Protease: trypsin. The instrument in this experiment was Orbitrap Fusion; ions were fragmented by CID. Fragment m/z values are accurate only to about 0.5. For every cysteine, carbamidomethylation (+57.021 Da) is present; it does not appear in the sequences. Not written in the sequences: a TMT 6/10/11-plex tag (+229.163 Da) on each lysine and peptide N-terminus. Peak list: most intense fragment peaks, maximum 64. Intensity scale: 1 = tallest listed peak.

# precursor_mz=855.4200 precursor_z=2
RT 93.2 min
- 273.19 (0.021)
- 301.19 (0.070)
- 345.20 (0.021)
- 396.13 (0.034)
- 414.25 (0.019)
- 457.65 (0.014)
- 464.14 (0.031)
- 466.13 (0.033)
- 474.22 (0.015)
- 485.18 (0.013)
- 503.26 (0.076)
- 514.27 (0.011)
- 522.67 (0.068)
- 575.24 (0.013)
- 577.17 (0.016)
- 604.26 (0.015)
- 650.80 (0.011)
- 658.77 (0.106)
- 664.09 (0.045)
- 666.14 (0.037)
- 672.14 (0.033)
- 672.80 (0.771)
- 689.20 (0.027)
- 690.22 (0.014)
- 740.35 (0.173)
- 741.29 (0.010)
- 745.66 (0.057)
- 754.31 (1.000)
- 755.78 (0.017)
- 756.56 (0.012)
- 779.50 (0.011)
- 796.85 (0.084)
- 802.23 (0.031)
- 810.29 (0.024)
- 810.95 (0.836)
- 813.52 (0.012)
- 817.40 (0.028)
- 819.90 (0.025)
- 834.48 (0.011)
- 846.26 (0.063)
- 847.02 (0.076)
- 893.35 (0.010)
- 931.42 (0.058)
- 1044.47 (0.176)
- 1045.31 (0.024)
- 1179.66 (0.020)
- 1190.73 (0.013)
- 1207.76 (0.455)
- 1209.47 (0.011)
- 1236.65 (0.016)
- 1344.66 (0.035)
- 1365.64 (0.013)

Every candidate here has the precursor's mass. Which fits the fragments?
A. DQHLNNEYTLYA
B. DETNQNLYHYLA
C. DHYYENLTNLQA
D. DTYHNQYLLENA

Option B. How many b and y ions match? 5 for A, 18 for B, 4 for C and 5 for D.

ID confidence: 99%
Assignments: 345.20 b1; 474.22 b2; 503.26 y4; 575.24 b3; 672.80 b9++; 689.20 b4; 690.22 b4 M+1; 754.31 b10++; 810.95 b11++; 817.40 b5; 931.42 b6; 1044.47 b7; 1045.31 b7 M+1; 1207.76 b8; 1344.66 b9